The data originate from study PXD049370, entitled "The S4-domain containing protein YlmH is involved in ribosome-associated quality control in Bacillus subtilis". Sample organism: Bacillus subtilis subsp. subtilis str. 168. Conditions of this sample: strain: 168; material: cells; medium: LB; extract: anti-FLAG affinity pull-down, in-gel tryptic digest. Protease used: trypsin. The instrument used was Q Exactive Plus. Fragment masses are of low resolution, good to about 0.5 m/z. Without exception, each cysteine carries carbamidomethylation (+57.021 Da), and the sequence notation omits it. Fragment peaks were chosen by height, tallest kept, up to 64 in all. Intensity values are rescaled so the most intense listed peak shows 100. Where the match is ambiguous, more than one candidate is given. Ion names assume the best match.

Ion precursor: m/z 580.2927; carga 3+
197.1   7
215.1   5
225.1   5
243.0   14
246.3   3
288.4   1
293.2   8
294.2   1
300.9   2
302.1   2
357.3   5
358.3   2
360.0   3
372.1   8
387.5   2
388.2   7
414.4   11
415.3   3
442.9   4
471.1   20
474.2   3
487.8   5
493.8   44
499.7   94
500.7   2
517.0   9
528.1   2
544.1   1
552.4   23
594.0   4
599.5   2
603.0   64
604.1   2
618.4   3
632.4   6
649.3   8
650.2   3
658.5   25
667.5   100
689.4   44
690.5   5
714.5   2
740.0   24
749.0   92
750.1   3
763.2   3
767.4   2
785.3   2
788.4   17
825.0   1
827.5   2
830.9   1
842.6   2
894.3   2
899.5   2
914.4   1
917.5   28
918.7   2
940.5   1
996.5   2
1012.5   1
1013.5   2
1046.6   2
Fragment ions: 215.1 is a2, 225.1 is b2-H2O, 243.0 is b2, 388.2 is b3-H2O, 414.4 is y7²⁺, 471.1 is y8²⁺, 493.8 is y12-H2O³⁺, 499.7 is y12³⁺, 517.0 is b4-H2O, 552.4 is y9²⁺, 603.0 is y10²⁺, 618.4 is b5-H2O, 658.5 is y11-H2O²⁺, 667.5 is y11²⁺, 714.5 is y6, 740.0 is y12-H2O²⁺, 749.0 is y12²⁺, 827.5 is y7, 940.5 is y8
Putative peptide: EIYETYIINTQHSK - very high
Modified residues: none
Calculated monoisotopic mass: 1737.8574 Da
Precursor error: -0.6 ppm
Intensity explained: 72%
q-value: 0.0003
Source protein: Uncharacterized protein YurQ (yurQ, O32158)
Position in protein: 102-115
Measured neutral mass: 1737.856 Da
Order not fixed by the main ion series: E1-I2, N9-K14